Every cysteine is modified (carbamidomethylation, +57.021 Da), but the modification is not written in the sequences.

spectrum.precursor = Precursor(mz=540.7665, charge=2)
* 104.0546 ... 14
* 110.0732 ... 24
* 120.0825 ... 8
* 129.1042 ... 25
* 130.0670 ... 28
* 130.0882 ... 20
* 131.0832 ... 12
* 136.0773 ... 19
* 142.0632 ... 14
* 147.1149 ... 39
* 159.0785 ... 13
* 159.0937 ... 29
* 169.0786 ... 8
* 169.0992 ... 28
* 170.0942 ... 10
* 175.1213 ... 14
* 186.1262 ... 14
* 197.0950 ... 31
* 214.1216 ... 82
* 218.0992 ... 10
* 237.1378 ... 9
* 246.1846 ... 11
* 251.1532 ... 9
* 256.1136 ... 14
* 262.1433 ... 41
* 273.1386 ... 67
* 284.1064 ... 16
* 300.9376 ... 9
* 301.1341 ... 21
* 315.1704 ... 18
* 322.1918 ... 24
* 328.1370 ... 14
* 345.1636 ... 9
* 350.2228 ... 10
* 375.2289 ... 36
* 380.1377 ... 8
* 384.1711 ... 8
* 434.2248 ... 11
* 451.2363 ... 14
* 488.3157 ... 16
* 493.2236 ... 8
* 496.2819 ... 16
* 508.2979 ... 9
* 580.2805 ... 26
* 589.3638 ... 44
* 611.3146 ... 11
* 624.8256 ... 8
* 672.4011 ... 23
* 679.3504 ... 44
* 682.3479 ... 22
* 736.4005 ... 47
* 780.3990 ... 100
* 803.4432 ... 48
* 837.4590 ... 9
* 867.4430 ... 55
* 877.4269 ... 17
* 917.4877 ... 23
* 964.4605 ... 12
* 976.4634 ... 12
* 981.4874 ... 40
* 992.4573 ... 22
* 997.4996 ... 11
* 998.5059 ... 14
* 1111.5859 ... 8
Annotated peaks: 175.12 y1, 322.19 y2, 451.24 y3, 580.28 y4, 679.35 y5, 780.40 y6, 301.13 b2, 284.11 b2-NH3, 384.17 b3-H2O, 273.14 a2, 120.08 imm. F, 159.09 imm. W
Top candidate: NWTVEEFR
Match confidence: very strong
Also possible: n/a
Molecular formula: C49H69N13O15; Mass error: +13.7 ppm; Matched intensity: 26%; Bonds covered: 6 of 7; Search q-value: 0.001; Source protein: Ethanolamine ammonia-lyase large subunit (eutB, A0A1D2LK93); Stretches of unproven order: N1-W2
Likely interfering peptide: VNMM[Oxidation]TLLDK, charge 2, m/z 540.78; its peaks: 147.11 y1, 214.12 b2, 262.14 y2, 345.16 b3, 375.23 y3, 488.32 y4, 589.36 y5, 736.40 y6, 867.44 y7, 981.49 y8

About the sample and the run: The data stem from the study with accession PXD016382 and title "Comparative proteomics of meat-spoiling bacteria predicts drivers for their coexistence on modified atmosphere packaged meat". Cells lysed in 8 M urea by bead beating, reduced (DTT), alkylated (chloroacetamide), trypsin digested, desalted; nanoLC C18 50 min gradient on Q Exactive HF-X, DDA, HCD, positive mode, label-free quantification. Experimental condition: material: bacterial cells; medium: meat simulation medium; time: exponential growth phase. Proteins were subjected to digestion with trypsin. The peptide ions were fragmented by HCD; the mass spectrometer was Q Exactive HF-X.